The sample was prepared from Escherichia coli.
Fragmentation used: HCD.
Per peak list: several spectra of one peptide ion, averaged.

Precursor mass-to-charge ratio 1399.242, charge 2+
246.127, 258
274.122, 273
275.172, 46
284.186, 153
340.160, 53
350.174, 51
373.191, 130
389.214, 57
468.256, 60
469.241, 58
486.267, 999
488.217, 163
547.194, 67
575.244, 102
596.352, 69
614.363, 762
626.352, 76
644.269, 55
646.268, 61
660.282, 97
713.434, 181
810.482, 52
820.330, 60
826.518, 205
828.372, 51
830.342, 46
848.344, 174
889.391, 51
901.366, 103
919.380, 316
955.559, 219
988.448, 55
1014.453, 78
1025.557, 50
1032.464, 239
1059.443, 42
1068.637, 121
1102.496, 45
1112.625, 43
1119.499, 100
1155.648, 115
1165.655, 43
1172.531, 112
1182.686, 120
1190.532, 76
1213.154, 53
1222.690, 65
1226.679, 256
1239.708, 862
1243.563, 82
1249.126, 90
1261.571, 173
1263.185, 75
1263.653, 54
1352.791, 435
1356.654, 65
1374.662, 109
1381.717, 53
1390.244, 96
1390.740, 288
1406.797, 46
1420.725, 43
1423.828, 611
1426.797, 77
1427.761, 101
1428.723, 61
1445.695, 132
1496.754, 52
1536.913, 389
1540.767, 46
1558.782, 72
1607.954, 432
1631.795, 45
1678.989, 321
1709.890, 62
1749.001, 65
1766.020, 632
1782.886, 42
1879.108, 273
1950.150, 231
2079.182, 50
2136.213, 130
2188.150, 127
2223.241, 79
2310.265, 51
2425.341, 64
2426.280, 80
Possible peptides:
1) C[Carbamidomethyl]IVDSSGEALSAALAIGNIELVKPNQK (99%)
Molecular formula: C120H205N33O41S
Calculated monoisotopic mass: 2796.4691 Da
Bond coverage: 24 of 26
From protein: ATP-dependent 6-phosphofructokinase isozyme 2 (pfkB, P06999)
Residues: 163-189
Taxon: Escherichia coli
Order not fixed by the main ion series: C1-I2, Q26-K27
Fragment annotation:
275.172  y2
389.214  y3
486.267  y4
614.363  y5
713.434  y6
826.518  y7
955.559  y8
1068.637  y9
1182.686  y10
1239.708  y11
1352.791  y12
1423.828  y13
1536.913  y14
1607.954  y15
1678.989  y16
1766.020  y17
1879.108  y18
1950.150  y19
2079.182  y20
2136.213  y21
2223.241  y22
2310.265  y23
1155.648  y23^2
1213.154  y24^2
274.122  b2
373.191  b3
488.217  b4
575.244  b5
848.344  b8
919.380  b9
1032.464  b10
1119.499  b11
1190.532  b12
1261.571  b13
1374.662  b14
1445.695  b15
1558.782  b16
468.256  y4-18
469.241  y4-17
1165.655  y10-17
1222.690  y11-17
1406.797  y13-17
1749.001  y17-17
644.269  b6-18
830.342  b8-18
901.366  b9-18
1014.453  b10-18
1172.531  b12-18
1243.563  b13-18
1356.654  b14-18
1540.767  b16-18
246.127  a2
1390.244  prec-18^2
1390.740  prec-17^2
340.160  int PNQ